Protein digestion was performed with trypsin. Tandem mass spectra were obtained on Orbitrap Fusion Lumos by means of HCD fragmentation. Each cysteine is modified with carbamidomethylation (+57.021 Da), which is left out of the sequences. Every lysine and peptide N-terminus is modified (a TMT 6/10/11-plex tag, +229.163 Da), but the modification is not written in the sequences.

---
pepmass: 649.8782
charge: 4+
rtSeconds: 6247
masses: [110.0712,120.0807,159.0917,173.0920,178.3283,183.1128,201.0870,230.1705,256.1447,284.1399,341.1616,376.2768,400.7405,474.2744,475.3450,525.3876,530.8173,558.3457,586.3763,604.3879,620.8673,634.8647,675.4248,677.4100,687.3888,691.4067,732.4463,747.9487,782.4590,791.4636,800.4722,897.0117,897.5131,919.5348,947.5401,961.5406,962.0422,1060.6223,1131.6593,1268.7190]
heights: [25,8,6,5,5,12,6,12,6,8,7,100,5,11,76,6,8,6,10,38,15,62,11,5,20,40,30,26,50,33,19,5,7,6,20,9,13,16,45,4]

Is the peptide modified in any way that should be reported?
No, nothing to report.

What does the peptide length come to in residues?
The peptide has 19 residues.

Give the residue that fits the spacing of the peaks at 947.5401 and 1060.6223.
Observed difference: 113.0822. Matching residue: leucine or isoleucine (L/I). Residue mass: 113.0841.

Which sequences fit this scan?
SLQELFLAHILSPWGAEVK
Match confidence: 99%

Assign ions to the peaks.
110.0712,immonium H
120.0807,immonium F
159.0917,immonium W
173.0920,internal AE-28
201.0870,internal AE
230.1705,whole tag
256.1447,internal PW-28
284.1399,internal PW
341.1616,internal PWG
376.2768,y1
475.3450,y2
558.3457,b3
586.3763,y3-18
604.3879,y3
634.8647,b9^2
675.4248,y4
687.3888,b4
691.4067,b10^2
732.4463,y5
747.9487,b11^2
782.4590,b5-18
791.4636,b12^2
800.4722,b5
947.5401,b6
961.5406,b15^2
962.0422,b15^2 isotope
1060.6223,b7
1131.6593,b8
1268.7190,b9